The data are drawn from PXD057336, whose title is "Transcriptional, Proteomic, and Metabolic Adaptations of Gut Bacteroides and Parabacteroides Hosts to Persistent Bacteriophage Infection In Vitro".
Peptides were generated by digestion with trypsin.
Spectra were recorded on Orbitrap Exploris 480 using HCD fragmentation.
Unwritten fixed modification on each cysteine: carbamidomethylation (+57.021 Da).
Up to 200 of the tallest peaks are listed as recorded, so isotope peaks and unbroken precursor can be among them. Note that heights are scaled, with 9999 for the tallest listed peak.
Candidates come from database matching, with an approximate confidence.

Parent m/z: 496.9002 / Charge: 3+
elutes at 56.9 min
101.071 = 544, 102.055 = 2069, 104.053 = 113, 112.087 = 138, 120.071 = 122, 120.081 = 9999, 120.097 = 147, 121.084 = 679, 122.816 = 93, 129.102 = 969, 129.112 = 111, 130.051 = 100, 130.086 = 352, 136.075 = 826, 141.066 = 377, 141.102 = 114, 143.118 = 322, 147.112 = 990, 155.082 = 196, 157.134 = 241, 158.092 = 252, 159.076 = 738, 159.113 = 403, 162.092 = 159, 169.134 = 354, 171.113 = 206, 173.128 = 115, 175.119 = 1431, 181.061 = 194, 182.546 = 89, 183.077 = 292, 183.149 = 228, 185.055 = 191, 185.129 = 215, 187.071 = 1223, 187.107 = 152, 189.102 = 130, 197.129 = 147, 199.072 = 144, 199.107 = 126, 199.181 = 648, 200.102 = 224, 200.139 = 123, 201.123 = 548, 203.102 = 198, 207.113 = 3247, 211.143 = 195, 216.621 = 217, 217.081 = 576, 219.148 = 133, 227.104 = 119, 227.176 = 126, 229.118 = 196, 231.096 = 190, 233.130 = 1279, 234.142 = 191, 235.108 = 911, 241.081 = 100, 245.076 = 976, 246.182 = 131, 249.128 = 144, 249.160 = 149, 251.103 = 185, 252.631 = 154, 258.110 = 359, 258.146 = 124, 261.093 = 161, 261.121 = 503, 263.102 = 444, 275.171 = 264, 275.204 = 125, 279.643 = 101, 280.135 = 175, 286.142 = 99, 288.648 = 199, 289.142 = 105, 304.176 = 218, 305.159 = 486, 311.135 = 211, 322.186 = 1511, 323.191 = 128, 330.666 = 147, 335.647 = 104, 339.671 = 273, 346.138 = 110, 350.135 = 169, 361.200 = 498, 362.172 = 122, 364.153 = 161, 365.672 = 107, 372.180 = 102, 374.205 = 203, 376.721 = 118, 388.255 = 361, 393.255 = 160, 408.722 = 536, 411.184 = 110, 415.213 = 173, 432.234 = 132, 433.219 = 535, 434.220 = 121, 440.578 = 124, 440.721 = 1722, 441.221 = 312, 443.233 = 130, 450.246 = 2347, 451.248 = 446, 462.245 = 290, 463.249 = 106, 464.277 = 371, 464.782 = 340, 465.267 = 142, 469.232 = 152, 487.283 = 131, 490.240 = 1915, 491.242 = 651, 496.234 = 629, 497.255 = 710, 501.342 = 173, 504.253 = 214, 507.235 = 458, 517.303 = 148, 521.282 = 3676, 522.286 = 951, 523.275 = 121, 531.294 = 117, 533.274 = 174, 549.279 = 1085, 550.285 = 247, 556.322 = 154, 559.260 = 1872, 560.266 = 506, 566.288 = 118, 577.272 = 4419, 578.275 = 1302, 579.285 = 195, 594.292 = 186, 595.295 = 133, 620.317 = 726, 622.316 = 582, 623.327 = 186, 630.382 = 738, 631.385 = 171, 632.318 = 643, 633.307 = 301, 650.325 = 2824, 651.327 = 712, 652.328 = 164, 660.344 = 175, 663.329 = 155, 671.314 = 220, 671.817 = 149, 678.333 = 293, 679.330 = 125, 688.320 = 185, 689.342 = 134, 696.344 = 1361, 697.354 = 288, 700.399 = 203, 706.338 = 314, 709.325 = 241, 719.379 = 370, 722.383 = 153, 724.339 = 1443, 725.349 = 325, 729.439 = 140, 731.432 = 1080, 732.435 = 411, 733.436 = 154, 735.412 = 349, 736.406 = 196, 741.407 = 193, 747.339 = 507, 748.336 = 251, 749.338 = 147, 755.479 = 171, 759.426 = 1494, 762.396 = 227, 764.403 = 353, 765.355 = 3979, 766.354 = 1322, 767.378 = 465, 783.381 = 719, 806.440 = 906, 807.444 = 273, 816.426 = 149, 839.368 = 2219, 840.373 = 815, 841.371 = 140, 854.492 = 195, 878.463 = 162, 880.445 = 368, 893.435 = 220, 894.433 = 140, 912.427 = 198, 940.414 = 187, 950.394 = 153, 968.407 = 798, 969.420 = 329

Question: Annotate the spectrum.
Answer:
ion	m/z
y1 +R	175.119
y2 +F	322.186
y3 +Q	450.246
y4 +A	521.282
y5 +E	650.325
y6 +D	765.355
y7 +F	912.427
b2 +RF	304.176
b3 +G	361.200
b4 +E	490.240
b5 +S	577.272
b5^2	289.142
b6 +F	724.339
b7 +D	839.368
b8 +E	968.407
y1-NH3	158.092
y2-NH3	305.159
y3-H2O	432.234
y3-NH3	433.219
y4-NH3	504.253
y4-NH3^2	252.631
y5-H2O	632.318
y6-H2O	747.339
b5-H2O	559.260
b5-H2O^2	280.135
b7-H2O^2	411.184
b8-H2O	950.394
a1	129.112
a4	462.245
a5	549.279
a6	696.344
a8	940.414
GE-CO internal	159.076
GE internal	187.071
ES-H2O internal	199.072
AQ internal	200.102
ES internal	217.081
DE internal	245.076
FD internal	263.102
SFD internal	350.135
immonium Q	101.071
immonium E	102.055
immonium R-NH3	112.087
immonium F	120.081
immonium F isotope	121.084
y2 isotope	323.191
y3-NH3 isotope	434.220
y3 isotope	451.248
a4 isotope	463.249
b4 isotope	491.242
y4 isotope	522.286
a5 isotope	550.285
b5-H2O isotope	560.266
b5 isotope	578.275
y5 isotope	651.327
y5 2nd isotope	652.328
b6 isotope	725.349
y6-H2O isotope	748.336
y6-H2O 2nd isotope	749.338
y6 isotope	766.354
b7 isotope	840.373
b7 2nd isotope	841.371

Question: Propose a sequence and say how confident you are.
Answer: RFGESFDEAQFR
P(correct): 0.99
Likely also present: SFEEIIQK (2+), giving y1 147.112, b2 235.108, y2 275.171, b3 364.153, y3 388.255, y4 501.342, y5 630.382, y6 759.426